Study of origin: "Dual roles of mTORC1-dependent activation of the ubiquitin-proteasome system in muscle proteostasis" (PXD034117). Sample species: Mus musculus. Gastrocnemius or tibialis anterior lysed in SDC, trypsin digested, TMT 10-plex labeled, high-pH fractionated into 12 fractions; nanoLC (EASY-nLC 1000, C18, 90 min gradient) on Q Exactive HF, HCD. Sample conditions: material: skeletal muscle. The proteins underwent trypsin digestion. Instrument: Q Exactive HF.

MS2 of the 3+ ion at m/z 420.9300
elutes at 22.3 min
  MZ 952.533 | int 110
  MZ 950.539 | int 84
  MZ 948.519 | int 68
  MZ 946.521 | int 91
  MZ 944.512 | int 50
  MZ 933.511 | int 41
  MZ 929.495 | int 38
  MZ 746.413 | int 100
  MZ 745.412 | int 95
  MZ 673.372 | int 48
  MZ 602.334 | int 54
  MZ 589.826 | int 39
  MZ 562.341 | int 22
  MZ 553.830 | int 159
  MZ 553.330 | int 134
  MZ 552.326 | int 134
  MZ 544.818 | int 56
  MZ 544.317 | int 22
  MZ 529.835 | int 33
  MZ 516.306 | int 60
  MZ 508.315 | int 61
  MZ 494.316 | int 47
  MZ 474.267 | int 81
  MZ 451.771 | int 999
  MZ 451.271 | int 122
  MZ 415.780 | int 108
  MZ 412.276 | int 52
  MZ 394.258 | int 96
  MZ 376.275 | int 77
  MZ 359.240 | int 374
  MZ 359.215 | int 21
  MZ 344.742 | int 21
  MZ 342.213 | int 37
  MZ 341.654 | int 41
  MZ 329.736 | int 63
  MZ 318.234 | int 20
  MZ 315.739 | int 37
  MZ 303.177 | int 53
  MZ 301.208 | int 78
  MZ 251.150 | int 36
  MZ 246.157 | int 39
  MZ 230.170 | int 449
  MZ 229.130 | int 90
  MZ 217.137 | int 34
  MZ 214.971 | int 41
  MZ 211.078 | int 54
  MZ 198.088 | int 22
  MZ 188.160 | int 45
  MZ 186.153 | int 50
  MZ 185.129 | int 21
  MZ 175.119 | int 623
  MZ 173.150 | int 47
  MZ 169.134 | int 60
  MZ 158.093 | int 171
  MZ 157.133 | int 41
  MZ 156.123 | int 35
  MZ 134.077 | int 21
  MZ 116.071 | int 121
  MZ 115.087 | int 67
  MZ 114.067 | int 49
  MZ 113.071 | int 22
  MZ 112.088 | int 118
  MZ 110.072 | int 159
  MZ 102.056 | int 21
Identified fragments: 175.119 = y1 +R; 246.157 = y2 +A; 359.240 = y3 +L; 474.267 = y4 +D; 301.208 = b1 +(+229.16)-A; 329.736 = b2++ +K(+229.16); 394.258 = b3++ +E; 451.771 = b4++ +D; 508.315 = b5++ +L; 158.093 = y1-NH3; 229.130 = y2-NH3; 342.213 = y3-NH3; 157.133 = internal-LA-CO; 185.129 = internal-LA; 602.334 = internal-K(+229.16)ED; 102.056 = Imm-E; 112.088 = Imm-R-NH3; 230.170 = intact tag
Rank 1: (+229.16)-AK(+229.16)EDLAR
How sure: 0.99
Modifications: a TMT 6/10/11-plex tag on the N-terminus and a TMT 6/10/11-plex tag on K2
Chemical formula: C49[13C]8H99N13[15N]2O16
Mass error: +6.2 ppm
Explained intensity: 55%
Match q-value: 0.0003
Measured neutral mass: 1259.768 Da